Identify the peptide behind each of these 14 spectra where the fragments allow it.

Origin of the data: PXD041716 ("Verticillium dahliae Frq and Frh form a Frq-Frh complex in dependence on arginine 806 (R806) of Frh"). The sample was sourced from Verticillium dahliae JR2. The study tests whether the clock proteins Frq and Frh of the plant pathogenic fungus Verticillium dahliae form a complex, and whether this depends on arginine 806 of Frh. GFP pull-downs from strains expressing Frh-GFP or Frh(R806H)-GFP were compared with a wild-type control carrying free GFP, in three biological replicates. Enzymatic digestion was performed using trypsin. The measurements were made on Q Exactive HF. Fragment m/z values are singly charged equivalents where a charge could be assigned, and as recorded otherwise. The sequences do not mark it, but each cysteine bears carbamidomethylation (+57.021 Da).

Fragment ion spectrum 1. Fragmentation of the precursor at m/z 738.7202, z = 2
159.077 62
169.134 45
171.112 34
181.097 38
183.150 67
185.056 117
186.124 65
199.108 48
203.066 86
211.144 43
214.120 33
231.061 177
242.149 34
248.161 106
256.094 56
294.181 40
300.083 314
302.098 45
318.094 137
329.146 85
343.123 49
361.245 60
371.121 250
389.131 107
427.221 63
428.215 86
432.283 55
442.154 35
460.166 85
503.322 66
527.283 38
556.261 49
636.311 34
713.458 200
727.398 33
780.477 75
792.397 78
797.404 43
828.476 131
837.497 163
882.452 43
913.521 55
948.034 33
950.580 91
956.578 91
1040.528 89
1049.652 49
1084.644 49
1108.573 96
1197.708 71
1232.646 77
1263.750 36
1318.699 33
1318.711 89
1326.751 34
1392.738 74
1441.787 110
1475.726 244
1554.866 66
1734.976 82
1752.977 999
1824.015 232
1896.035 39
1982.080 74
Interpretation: unassigned

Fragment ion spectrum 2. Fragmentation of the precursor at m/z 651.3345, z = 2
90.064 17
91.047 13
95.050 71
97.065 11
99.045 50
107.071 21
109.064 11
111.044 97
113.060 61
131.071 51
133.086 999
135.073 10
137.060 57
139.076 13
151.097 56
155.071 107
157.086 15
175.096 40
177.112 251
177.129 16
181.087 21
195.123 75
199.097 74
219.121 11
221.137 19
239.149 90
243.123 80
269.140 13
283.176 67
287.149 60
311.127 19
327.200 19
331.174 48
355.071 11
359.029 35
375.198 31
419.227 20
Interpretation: unidentified

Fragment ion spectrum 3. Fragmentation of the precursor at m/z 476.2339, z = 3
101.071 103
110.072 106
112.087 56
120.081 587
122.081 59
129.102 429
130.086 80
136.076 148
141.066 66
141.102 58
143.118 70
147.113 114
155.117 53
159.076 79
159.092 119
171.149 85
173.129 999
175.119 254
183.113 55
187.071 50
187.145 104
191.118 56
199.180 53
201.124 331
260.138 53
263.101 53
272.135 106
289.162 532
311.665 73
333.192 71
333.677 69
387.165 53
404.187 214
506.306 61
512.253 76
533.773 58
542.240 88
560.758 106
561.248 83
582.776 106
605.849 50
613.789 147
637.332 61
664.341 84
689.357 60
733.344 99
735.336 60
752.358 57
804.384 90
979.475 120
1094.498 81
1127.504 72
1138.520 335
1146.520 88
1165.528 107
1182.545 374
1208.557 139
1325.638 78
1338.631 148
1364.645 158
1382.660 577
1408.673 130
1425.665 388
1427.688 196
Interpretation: no reliable match

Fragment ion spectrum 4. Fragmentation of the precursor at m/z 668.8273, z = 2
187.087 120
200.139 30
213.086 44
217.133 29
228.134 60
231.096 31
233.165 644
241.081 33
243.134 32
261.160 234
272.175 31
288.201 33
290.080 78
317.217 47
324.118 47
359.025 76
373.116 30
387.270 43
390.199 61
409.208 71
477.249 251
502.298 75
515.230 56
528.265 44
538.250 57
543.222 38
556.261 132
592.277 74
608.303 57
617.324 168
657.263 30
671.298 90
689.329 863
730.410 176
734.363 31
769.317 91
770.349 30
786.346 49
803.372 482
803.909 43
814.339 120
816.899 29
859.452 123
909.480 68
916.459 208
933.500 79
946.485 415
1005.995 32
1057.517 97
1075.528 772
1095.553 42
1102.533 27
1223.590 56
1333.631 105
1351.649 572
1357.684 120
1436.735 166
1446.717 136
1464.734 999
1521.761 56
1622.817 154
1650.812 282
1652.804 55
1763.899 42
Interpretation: unknown

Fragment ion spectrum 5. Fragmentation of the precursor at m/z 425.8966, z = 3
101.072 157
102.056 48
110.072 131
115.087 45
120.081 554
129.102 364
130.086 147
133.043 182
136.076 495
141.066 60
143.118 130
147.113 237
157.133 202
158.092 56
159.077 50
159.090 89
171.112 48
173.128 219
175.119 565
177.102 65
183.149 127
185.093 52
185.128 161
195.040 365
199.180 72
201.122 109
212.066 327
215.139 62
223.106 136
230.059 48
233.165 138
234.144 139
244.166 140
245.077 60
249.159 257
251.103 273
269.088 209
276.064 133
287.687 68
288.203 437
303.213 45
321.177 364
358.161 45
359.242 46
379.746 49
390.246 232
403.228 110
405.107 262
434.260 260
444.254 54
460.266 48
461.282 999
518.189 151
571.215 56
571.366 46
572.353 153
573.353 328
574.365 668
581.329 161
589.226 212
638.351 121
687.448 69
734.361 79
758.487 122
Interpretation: none found

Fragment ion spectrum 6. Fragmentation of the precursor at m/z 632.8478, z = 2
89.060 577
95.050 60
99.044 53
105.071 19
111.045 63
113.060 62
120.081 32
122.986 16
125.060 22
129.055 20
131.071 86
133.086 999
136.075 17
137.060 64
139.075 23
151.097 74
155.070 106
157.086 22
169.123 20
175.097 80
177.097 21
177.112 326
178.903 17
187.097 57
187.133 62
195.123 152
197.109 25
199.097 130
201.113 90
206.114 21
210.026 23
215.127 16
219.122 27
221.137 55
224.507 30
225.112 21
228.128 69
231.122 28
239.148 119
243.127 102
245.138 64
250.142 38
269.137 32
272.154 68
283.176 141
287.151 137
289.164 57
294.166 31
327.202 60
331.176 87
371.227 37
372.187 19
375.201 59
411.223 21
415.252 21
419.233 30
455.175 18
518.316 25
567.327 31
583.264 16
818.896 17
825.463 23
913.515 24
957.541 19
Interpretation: unknown

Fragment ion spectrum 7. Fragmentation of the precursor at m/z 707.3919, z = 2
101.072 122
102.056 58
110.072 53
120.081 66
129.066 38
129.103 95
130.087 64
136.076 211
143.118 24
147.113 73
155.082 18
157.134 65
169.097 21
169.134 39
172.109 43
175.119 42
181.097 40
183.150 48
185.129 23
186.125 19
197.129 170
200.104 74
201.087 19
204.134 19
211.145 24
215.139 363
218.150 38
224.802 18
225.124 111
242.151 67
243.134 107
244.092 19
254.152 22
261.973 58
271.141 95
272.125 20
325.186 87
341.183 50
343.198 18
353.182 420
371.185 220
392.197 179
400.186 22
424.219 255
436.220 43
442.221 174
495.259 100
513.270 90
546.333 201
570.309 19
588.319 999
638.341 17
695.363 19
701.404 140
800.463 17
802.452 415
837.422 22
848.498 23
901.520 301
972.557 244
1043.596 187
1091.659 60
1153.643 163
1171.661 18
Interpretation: no reliable match

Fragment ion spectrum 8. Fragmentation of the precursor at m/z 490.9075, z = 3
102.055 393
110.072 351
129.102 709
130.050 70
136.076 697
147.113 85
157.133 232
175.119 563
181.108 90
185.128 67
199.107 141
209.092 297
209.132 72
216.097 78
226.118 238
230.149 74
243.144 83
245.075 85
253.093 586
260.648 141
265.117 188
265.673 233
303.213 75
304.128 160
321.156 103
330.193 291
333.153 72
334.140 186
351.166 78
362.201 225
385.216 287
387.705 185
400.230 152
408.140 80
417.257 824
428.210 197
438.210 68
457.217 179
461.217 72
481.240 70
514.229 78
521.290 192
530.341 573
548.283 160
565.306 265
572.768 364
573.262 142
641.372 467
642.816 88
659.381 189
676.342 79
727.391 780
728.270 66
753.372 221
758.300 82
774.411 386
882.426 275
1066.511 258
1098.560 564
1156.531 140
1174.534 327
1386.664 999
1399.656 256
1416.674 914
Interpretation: WEEALDFYNKR
Conf.: tentative, 45%
Fragment ions:
ion	m/z
y(3)	417.257
y(5)	727.391
imm Y	136.076
y(1)	175.119
imm E	102.055
y(3)-NH3	400.230
y(10) 2+	642.816
y(2)	303.213
y(3) 2+	209.132

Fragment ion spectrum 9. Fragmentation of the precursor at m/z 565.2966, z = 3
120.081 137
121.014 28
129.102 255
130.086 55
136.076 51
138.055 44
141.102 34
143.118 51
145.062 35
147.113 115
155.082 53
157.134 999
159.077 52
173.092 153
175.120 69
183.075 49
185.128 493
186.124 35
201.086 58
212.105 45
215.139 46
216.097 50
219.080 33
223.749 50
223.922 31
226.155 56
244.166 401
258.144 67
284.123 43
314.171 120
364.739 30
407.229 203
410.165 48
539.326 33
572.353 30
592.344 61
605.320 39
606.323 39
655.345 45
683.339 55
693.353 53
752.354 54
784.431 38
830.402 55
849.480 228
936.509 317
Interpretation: unknown

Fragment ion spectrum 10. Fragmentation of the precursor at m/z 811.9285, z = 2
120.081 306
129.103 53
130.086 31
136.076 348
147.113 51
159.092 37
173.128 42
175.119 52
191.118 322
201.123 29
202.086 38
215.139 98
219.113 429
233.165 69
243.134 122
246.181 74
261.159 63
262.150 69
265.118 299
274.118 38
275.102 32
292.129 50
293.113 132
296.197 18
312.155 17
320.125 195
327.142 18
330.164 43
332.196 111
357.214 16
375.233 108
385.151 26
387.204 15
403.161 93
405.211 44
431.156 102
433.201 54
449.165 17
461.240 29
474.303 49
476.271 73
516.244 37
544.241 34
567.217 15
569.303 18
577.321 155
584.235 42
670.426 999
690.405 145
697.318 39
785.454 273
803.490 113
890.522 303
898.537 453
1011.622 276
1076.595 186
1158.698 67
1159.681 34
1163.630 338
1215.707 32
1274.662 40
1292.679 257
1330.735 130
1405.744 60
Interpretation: unknown

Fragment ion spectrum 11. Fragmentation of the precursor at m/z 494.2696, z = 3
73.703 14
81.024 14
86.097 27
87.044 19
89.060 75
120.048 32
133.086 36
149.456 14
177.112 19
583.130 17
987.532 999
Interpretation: no reliable match

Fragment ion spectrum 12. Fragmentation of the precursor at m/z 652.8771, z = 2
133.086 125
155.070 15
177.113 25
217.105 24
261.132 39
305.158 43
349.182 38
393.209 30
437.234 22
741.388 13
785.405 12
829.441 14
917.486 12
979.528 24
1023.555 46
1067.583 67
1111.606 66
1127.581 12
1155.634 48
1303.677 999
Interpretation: not identified

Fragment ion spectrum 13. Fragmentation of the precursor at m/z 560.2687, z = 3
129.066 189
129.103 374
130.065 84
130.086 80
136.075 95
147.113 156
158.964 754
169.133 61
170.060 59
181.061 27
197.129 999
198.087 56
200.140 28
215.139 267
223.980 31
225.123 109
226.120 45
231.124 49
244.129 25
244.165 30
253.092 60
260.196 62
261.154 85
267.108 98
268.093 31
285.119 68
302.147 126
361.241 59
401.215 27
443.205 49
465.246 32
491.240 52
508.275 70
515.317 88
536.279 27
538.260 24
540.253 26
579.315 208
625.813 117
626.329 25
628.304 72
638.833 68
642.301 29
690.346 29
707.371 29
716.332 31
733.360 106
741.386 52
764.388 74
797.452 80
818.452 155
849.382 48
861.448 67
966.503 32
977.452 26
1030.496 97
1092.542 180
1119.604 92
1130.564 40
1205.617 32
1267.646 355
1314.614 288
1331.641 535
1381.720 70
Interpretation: unknown

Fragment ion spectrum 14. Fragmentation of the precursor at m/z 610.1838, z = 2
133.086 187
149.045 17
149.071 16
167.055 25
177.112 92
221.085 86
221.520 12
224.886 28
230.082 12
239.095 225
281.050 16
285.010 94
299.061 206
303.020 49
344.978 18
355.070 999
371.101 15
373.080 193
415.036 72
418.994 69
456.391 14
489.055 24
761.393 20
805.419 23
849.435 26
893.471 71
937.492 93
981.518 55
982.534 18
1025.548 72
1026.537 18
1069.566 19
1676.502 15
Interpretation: unidentified